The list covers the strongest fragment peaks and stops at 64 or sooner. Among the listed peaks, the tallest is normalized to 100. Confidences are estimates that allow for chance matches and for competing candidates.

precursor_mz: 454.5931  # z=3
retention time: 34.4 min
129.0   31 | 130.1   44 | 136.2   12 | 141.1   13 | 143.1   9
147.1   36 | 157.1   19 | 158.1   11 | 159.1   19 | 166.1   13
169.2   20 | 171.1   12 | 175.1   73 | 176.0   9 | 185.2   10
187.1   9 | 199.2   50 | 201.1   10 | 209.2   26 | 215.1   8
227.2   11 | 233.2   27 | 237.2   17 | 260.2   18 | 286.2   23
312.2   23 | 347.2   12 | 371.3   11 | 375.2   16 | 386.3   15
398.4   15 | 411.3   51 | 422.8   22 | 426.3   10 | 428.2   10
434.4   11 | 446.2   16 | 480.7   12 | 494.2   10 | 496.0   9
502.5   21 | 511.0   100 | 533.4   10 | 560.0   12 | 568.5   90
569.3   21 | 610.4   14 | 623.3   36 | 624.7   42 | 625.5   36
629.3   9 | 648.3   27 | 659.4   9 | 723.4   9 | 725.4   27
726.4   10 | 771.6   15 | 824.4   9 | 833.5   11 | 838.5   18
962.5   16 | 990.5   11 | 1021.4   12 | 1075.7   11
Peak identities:
511.0 → y(9)²⁺
568.5 → y(10)²⁺
175.1 → y(1)
411.3 → y(3)
199.2 → a(2)
624.7 → y(11)²⁺
623.3 → y(5)
209.2 → b(2)-H2O
312.2 → y(2)
227.2 → b(2)
494.2 → b(5)-H2O
Likeliest peptide: ILDGLARPDVHR, probability 0.99
Theoretical neutral mass: 1360.7575 Da; Mass error: -0.0 ppm; Matched intensity: 38%; Cleavages seen: 7 of 11; Source protein: Rv3651-like N-terminal domain-containing protein (MSMEI_6005, I7GA71); Organism: Mycolicibacterium smegmatis; Measured neutral mass: 1360.757 Da

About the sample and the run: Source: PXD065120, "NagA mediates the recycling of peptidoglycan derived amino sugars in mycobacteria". The sample analysed here came from Mycolicibacterium smegmatis. Proteins were digested with trypsin. Which instrument? Orbitrap Fusion. Fragments were measured at unit resolution, so match them within 0.5 m/z.